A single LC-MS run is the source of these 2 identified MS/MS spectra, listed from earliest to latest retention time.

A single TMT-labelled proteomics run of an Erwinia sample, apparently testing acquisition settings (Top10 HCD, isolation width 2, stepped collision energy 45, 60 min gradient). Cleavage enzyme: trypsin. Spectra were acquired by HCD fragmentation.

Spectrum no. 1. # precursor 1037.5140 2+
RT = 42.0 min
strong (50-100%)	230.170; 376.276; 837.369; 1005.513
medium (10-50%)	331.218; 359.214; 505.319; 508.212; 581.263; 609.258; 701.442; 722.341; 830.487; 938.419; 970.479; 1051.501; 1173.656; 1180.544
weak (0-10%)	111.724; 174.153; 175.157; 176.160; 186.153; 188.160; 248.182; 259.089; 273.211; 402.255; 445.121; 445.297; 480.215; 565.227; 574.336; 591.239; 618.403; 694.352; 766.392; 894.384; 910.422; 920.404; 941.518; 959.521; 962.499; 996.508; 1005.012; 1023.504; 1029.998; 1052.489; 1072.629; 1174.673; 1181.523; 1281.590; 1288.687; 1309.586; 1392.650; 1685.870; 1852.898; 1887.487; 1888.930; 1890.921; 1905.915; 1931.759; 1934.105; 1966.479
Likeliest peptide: [+229.1629]-EC[+45.9877]TLDTLEEM[+15.9949]LEK[+229.1629]
Probability: 0.90
Competing matches: -
Peak identities: intact tag 230.170; a1 331.218; b1 359.214; y1 376.276; a2 480.215; y2 505.319; b2 508.212; a3 581.263; b3 609.258; y3 618.403; a4 694.352; y4-CH4SO 701.442; b4 722.341; y5-CH4SO 830.487; b5 837.369; a6 910.422; b6-H2O 920.404; b6 938.419; y6-CH4SO 959.521; y6-H2O 1005.513; a7 1023.504; b7 1051.501; y8-CH4SO 1173.656; b8 1180.544; a9 1281.590; y9-CH4SO 1288.687; b9 1309.586

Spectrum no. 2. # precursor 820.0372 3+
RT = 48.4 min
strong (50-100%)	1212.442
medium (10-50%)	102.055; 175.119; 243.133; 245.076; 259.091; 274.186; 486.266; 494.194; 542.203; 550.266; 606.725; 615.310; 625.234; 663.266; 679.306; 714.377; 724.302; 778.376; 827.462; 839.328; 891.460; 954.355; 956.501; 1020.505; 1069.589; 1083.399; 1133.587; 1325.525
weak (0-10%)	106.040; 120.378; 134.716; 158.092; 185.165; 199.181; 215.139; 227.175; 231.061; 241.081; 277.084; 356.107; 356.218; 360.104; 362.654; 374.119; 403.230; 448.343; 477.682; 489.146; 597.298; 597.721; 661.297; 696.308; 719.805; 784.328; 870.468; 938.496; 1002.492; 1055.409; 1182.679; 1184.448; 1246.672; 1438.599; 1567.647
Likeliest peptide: [+229.1629]-C[+45.9877]DMVDDEELLELVEM[+15.9949]EVR
Probability: 0.90
Competing matches: -
Peak identities: Imm-E 102.055; y1-NH3 158.092; y1 175.119; internal-LL-CO 199.181; internal-EL-CO 215.139; internal-LL 227.175; internal-DD 231.061; internal-EE-H2O 241.081; internal-EL 243.133; internal-DE 245.076; internal-EE 259.091; y2 274.186; internal-EM[+15.9949] 277.084; internal-DEE-H2O 356.107; internal-ELL 356.218; internal-DDE 360.104; internal-DEE 374.119; y3 403.230; y4-CH4SO 486.266; internal-DDEE 489.146; b2 494.194; y4 550.266; y5-CH4SO 615.310; b3 625.234; y5-H2O 661.297; y5 679.306; a4 696.308; y6-CH4SO 714.377; b4 724.302; y6 778.376; y7-CH4SO 827.462; b5 839.328; y7 891.460; b6 954.355; y8-CH4SO 956.501; y8-H2O 1002.492; y8 1020.505; a7 1055.409; y9-CH4SO 1069.589; b7 1083.399; y9 1133.587; y10-CH4SO 1182.679; a8 1184.448; b8 1212.442; y10 1246.672; b9 1325.525; b10 1438.599; b11 1567.647